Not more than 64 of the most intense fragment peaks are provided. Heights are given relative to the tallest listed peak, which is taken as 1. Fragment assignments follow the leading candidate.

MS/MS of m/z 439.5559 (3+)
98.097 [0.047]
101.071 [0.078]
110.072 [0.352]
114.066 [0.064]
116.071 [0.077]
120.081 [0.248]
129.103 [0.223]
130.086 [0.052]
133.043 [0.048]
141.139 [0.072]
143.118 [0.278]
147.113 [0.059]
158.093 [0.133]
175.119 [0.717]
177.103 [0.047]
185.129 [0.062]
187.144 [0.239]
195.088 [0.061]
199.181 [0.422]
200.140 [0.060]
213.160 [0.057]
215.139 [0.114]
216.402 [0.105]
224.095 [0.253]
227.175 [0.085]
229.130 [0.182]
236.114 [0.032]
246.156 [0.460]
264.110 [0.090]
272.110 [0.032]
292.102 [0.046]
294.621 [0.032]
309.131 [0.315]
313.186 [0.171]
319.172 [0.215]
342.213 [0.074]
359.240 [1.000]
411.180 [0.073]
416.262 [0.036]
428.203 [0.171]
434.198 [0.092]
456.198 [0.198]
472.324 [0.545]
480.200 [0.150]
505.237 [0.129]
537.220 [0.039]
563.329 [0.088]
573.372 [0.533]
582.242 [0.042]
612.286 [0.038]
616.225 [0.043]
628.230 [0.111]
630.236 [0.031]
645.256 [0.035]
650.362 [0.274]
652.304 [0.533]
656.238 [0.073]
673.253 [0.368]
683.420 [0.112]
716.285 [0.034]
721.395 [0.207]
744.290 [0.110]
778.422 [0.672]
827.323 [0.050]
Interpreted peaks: 110.07 is imm(H); 120.08 is imm(F); 133.04 is imm(C(cam)); 158.09 is y1-NH3; 175.12 is y1; 185.13 is int. IA; 187.14 is int. TL-CO; 195.09 is int. GH; 199.18 is int. LI-CO; 215.14 is int. TL; 227.18 is int. LI; 229.13 is y2-NH3; 246.16 is y2; 309.13 is b3; 342.21 is y3-NH3; 359.24 is y3; 428.20 is a4; 456.20 is b4; 472.32 is y4; 573.37 is y5; 616.23 is b5; 645.26 is a6; 673.25 is b6; 683.42 is y7-H2O; 744.29 is b7; 827.32 is b8-H2O
Top candidate: [Carbamidomethyl]-GGHFC[Carbamidomethyl]GATLIAR [uncertain, 60%]; alternatively GGH[Carbamidomethyl]FC[Carbamidomethyl]GATLIAR [outside chance, 15%]; alternatively none of these [outside chance, 25%]

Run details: The sample derives from Mus musculus. Recorded for this sample: strain: C57BL/6; material: knee joint cartilage; health: osteoarthritis (anterior cruciate ligament transection). Proteolytic enzyme: trypsin. The experiment used Q Exactive HF as its mass spectrometer.